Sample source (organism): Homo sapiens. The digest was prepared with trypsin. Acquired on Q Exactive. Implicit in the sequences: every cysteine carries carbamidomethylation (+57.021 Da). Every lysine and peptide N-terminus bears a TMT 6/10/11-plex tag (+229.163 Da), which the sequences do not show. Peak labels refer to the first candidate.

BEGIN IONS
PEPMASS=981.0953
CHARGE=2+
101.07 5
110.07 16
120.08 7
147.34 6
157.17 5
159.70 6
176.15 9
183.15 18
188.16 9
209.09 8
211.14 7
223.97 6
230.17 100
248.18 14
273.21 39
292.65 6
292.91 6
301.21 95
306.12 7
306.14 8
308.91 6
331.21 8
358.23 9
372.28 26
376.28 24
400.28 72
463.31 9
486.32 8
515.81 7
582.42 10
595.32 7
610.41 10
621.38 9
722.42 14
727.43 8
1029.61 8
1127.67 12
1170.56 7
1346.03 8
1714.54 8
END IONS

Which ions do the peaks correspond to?
376.28,y1
463.31,y2
621.38,y4
722.42,y5
301.21,b1
400.28,b2
610.41,b4
1029.61,b8
273.21,a1
372.28,a2
582.42,a4
183.15,int PL-CO
211.14,int PL
230.17,cleaved tag

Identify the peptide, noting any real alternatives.
AVPLQPPPPLTSASK (confident)